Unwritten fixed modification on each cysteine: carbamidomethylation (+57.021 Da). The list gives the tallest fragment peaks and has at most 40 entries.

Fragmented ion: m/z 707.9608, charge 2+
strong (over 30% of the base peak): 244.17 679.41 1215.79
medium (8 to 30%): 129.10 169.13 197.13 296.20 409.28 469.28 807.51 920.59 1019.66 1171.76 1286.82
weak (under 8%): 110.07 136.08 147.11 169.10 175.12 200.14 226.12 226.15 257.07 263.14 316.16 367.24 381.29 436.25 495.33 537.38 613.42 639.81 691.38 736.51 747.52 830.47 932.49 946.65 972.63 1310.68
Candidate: KAPVVLKPLPQPK
Probability correct: 99%
PTMs: none
Monoisotopic mass: 1413.9072 Da
Backbone bonds with an ion: 9 of 12
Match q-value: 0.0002
Organism: Trypanosoma brucei
Precursor neutral mass: 1413.907 Da
Order not fixed by the main ion series: P3-V4, P8-L9, P10-Q11
Ions assigned: y1-H2O at 129.10; y1 at 147.11; int(AP) at 169.10; int(PV-CO) at 169.13; int(PV) at 197.13; b2 at 200.14; int(PQ) at 226.12; y2-H2O at 226.15; y2 at 244.17; b6-NH3++ at 296.20; int(APVV) at 367.24; int(PVVL) at 409.28; int(PLPQ) at 436.25; y4 at 469.28; b5 at 495.33; int(PVVLK) at 537.38; y6 at 679.41; b7 at 736.51; y7 at 807.51; y8 at 920.59; b9 at 946.65; y9 at 1019.66; b11 at 1171.76; y11 at 1215.79; y12 at 1286.82

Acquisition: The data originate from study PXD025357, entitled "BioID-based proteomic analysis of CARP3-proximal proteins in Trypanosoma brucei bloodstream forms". Derived from Trypanosoma brucei. Sample conditions: material: cells; time: bloodstream form. The protease used was trypsin. Tandem mass spectra were obtained on Q Exactive. Processing: isotope clusters collapsed and converted to charge 1; other peaks left as measured.